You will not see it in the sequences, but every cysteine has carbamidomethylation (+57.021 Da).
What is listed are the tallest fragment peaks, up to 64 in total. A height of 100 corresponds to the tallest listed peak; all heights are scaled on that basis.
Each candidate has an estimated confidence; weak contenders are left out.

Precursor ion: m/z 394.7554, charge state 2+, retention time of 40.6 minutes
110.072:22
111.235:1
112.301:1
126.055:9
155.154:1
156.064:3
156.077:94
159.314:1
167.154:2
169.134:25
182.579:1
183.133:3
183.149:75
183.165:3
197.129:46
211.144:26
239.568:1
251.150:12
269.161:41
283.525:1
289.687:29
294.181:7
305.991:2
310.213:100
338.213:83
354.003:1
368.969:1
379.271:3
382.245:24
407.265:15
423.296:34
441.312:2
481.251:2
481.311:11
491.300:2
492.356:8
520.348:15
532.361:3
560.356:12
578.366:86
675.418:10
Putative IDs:
1. LPPVLLH (99%)
PTMs: none | Intensity explained: 93% | Backbone bonds with an ion: 6 of 6 | Organism: Homo sapiens
Peak labels:
  110.07 imm. H
  156.08 y1
  169.13 int(PV-CO)
  183.15 a2
  197.13 int(PV)
  211.14 b2
  251.15 y2-H2O
  269.16 y2
  289.69 y5++
  294.18 int(PPV)
  310.21 int(PVL)
  338.21 y6++
  379.27 a4
  382.25 y3
  407.27 b4
  423.30 int(PVLL)
  481.31 y4
  492.36 a5
  520.35 b5
  578.37 y5
  675.42 y6

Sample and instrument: Source species: Homo sapiens. Ion dissociation was performed by HCD.